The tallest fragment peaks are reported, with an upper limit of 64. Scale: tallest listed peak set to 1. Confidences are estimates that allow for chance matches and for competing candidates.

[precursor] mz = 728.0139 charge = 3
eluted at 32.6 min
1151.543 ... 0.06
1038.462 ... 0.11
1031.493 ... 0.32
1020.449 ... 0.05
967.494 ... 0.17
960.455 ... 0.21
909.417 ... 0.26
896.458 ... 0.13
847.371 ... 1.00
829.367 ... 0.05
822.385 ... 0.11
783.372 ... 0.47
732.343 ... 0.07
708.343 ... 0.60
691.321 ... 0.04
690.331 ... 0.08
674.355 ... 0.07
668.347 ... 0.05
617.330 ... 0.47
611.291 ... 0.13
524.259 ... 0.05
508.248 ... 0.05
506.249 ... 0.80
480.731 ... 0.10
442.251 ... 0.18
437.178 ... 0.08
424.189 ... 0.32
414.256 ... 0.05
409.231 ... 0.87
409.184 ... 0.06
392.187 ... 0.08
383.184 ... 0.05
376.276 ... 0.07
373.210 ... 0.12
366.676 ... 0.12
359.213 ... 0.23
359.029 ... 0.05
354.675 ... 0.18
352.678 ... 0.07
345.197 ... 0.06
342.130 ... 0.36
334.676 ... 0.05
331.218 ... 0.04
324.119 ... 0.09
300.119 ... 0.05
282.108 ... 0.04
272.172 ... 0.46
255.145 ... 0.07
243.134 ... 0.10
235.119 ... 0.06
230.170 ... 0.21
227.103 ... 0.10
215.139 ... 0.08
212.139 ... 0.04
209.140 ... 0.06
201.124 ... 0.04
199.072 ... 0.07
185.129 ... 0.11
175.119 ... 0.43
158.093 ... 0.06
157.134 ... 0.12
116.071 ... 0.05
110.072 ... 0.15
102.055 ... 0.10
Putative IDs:
1) [TMT6plex]-EM[Oxidation]PEDLALESNPSDHPR (99%)
Calculated mass: 2181.0211 Da | Precursor mass error: -0.6 ppm | Explained intensity: 81% | Protein: Cyclin-Y-like protein 1 (Ccnyl1, D3YUJ3) | Position in protein: 76-92 | Organism: Mus musculus | Order not fixed by the main ion series: P3-E4
Explained peaks:
175.119  y1
272.172  y2
409.231  y3
524.259  y4
611.291  y5
708.343  y6
354.675  y6 2+
822.385  y7
909.417  y8
1038.462  y9
1151.543  y10
359.213  b1
506.249  b2
732.343  b4
847.371  b5
960.455  b6
1031.493  b7
158.093  y1-NH3
255.145  y2-NH3
690.331  y6-H2O
691.321  y6-NH3
1020.449  y9-H2O
442.251  b2-CH4SO
668.347  b4-CH4SO
783.372  b5-CH4SO
829.367  b5-H2O
896.458  b6-CH4SO
967.494  b7-CH4SO
331.218  a1
157.134  LA-CO internal
185.129  LA internal
215.139  LE-CO internal
227.103  PE internal
235.119  HP internal
243.134  LE internal
282.108  PSD-H2O internal
300.119  PSD internal
324.119  PED-H2O internal
342.130  PED internal
437.178  PSDH internal
102.055  imm(E)
110.072  imm(H)
230.170  tag ion

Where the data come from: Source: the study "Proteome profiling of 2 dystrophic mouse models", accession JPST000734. Origin (species): Mus musculus. Recorded for this sample: strain: C57BL/6 background; material: tibialis anterior muscle; health: mixed: healthy and Duchenne muscular dystrophy models; multiplexed genotypes: wild type, mdx, mdx52 (3 mice each); fraction: IEF fraction 23. Protease used: trypsin. Fragmentation was carried out by HCD, with Q Exactive as the instrument.